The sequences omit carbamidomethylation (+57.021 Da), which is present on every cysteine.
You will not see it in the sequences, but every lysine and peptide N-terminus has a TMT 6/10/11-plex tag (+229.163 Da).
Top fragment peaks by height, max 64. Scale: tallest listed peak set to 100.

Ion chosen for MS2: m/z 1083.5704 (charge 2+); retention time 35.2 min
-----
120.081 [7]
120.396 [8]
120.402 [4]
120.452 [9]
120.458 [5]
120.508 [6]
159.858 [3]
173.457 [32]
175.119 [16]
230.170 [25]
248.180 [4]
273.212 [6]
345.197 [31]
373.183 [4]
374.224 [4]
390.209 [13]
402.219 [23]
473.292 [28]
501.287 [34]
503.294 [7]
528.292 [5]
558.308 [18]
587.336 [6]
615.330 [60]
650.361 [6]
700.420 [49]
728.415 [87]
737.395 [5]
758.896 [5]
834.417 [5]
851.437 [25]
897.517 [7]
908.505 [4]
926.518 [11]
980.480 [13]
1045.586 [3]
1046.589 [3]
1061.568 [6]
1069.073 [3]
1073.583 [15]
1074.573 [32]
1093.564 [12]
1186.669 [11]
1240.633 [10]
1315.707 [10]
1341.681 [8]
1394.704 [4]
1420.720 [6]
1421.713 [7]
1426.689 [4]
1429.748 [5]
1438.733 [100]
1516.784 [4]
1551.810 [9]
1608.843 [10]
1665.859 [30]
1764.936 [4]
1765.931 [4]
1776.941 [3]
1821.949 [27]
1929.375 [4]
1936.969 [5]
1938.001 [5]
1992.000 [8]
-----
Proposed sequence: DGVGGLPTFLENSFIGSAR, confident
PTMs: only the fixed ones; Elemental formula: C94[13C]4H153N24[15N]O30; Error: -2.6 ppm; Cleavages seen: 16 of 18; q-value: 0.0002; From protein: U8 snoRNA-decapping enzyme (NUDT16, Q96DE0); Species: Homo sapiens; Observed mass: 2165.126 Da; Order taken from the database: G16-A18
Peak identities:
120.08: immonium F
175.12: y1
230.17: tag ion
345.20: b1
373.18: y4-NH3
374.22: a2
390.21: y4
402.22: b2
473.29: a3
501.29: b3
503.29: y5
558.31: b4
587.34: a5
615.33: b5
650.36: y6
700.42: a6
728.42: b6
737.40: y7
834.42: y8-NH3
851.44: y8
908.51: b8-H2O
926.52: b8
980.48: y9
1045.59: a9
1046.59: a9+i
1073.58: b9
1074.57: precursor-H2O(2+)
1093.56: y10
1186.67: b10
1240.63: y11
1315.71: b11
1341.68: y12
1420.72: y13-H2O
1421.71: y13-NH3
1429.75: b12
1438.73: y13
1516.78: b13
1551.81: y14
1608.84: y15
1665.86: y16
1764.94: y17
1765.93: y17+i
1776.94: b15
1821.95: y18

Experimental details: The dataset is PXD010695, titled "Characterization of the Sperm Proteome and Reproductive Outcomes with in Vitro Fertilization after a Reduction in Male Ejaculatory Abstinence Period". Species sampled: Homo sapiens. Sample details: material: sperm from semen; clinical group: normal. Proteolysis was carried out with trypsin. The measurements used Orbitrap Fusion as the mass spectrometer and HCD for fragmentation.